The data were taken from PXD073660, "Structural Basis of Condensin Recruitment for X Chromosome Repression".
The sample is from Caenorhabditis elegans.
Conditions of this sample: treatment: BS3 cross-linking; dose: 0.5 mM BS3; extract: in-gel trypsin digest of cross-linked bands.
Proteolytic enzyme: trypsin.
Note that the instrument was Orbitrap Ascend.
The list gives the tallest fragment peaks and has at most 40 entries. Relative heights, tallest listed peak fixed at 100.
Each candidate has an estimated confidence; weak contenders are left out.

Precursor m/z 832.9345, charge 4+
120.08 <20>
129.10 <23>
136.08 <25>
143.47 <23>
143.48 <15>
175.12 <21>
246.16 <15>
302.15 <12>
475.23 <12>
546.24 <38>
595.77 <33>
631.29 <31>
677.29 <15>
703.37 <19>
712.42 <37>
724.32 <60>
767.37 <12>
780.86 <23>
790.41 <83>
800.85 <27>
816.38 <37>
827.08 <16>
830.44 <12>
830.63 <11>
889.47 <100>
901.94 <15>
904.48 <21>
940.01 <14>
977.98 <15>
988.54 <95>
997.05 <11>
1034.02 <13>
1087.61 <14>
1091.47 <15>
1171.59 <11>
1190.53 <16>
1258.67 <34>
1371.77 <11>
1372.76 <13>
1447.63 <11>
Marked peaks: {"y1 +R": 175.12, "y2 +A": 246.16, "y6": 703.37, "y7 +S": 790.41, "y8 +V": 889.47, "y9 +V": 988.54, "y10 +V": 1087.61, "y12 +GN": 1258.67, "y13 +L": 1371.77, "b2 +[+26.0157]-M[+15.9949]K": 302.15, "b9": 1091.47, "b9 2+": 546.24, "b10 +V": 1190.53, "b10 2+": 595.77, "b11 2+ +A": 631.29, "b13 +AD": 1447.63, "b13 2+": 724.32, "b14 2+ +I": 780.86, "b15 2+ +A": 816.38, "F immonium": 120.08, "y13 iso1": 1372.76}
Proposed sequence: [+26.0157]-M[+15.9949]KPGC[+57.0215]EQFAVAADIALGGVLGNVVVSTQDIAR (prob. 0.65)